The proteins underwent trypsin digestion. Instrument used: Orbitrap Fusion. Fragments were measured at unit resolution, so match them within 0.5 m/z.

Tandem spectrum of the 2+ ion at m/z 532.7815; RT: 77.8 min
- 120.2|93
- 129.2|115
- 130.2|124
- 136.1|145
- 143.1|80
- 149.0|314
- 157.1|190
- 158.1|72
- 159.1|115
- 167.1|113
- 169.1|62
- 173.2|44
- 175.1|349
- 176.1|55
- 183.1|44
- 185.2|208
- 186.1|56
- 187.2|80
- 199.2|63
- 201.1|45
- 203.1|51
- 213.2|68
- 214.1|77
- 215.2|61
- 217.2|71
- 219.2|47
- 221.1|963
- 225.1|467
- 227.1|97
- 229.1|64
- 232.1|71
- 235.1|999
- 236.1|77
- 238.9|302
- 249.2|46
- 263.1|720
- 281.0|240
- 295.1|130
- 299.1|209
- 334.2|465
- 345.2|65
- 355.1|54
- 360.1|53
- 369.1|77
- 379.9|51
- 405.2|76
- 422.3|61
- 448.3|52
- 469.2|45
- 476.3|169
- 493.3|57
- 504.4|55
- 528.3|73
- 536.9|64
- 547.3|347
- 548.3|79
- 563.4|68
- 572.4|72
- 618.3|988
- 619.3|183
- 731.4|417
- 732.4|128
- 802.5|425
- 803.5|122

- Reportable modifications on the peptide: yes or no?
  None.

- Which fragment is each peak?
  175.1 y1 +R, 405.2 y3 +MV, 476.3 y4 +A, 547.3 y5 +A, 618.3 y6 +A, 731.4 y7 +I, 802.5 y8 +A, 263.1 b2 +DF, 334.2 b3 +A, 157.1 y1-H2O, 235.1 a2, 120.2 immonium F, 548.3 y5 13C, 619.3 y6 13C, 732.4 y7 13C, 803.5 y8 13C

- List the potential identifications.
  DFAIAAAMVR
Conf.: confident, 99%
Lower-ranked matches: none

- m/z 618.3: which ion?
  m/z: 618.3 | Ion: y6 | Description: the last 6 residues (AAAMVR), charge 1+